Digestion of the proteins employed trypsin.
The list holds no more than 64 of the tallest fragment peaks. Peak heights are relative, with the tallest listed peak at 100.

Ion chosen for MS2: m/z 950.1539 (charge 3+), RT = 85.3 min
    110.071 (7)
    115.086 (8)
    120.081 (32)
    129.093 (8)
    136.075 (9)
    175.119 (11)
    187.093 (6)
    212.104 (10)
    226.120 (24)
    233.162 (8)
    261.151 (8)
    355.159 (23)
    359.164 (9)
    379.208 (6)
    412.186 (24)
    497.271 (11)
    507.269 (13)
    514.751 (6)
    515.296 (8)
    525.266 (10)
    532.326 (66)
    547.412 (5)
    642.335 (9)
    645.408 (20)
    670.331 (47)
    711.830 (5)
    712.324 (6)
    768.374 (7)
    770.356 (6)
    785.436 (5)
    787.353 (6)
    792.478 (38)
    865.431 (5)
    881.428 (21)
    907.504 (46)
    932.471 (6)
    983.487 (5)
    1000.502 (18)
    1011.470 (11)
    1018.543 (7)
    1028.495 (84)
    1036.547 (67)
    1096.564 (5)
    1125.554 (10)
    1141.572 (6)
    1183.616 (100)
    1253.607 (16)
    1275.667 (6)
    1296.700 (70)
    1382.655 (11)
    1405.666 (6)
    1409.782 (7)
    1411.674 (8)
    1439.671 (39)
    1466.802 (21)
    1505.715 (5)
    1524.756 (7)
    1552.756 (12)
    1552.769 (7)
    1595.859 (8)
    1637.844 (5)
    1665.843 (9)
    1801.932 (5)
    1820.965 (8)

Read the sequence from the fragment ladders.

Precursor neutral mass is 2847.440 Da (m/z 950.1539, charge state 3+).

y ions in order from the C-terminus, measured from water plus a proton (19.018):
y1 175.119: +156.101 = R
y ion 532.326: +357.207 = residues left unassigned
y ion 645.408: +113.082 = L/I
y ion 792.478: +147.070 = F
y ion 907.504: +115.026 = D
y ion 1036.547: +129.043 = E
y ion 1183.616: +147.069 = F
y ion 1296.700: +113.084 = L/I
y ion 1409.782: +113.082 = L/I
y ion 1466.802: +57.020 = G
y ion 1595.859: +129.057 = E
y ion 1820.965: +225.106 = possibly P + Q
Last y ion to MH+: 1027.48 = residues left unassigned

Take a proton (1.007) as the start and read the b series from the N-terminus:
b ion 379.208: +378.201 = residues left unassigned
b ion 507.269: +128.061 = Q
b ion 670.331: +163.062 = Y
b ion 881.428: +211.097 = possibly N + P
b ion 1028.495: +147.067 = F
b ion 1125.554: +97.059 = P
b ion 1253.607: +128.053 = Q
b ion 1382.655: +129.048 = E
b ion 1439.671: +57.016 = G
b ion 1552.756: +113.085 = L/I
b ion 1665.843: +113.087 = L/I

From these steps alone: [gap 378.201]QY[gap 211.097]FPQEGLLFEDFL[gap 357.207]R. Each L may be isoleucine.

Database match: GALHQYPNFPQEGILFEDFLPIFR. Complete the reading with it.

Gap 378.201 -> GALH (378.202)
Gap 211.097 -> PN (211.096)
Gap 357.207 -> PIF (357.205)
Peptide mass: 2847.438 Da (calculated).

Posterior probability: 99%
Annotation:
110.071,imm. H
120.081,imm. F
136.075,imm. Y
175.119,y1
212.104,internal PN
226.120,internal PQ
355.159,internal PQE
379.208,b4
412.186,internal PQEG
507.269,b5
514.751,b9²⁺
515.296,y4-NH3
525.266,internal PQEGI
532.326,y4
642.335,a6
645.408,y5
670.331,b6
711.830,b13-NH3²⁺
768.374,b14-NH3²⁺
792.478,y6
881.428,b8
907.504,y7
1000.502,a9
1011.470,b9-NH3
1018.543,y8-H2O
1028.495,b9
1036.547,y8
1125.554,b10
1183.616,y9
1253.607,b11
1296.700,y10
1382.655,b12
1409.782,y11
1411.674,a13
1439.671,b13
1466.802,y12
1524.756,a14
1552.756,b14
1595.859,y13
1637.844,a15
1665.843,b15
1820.965,y15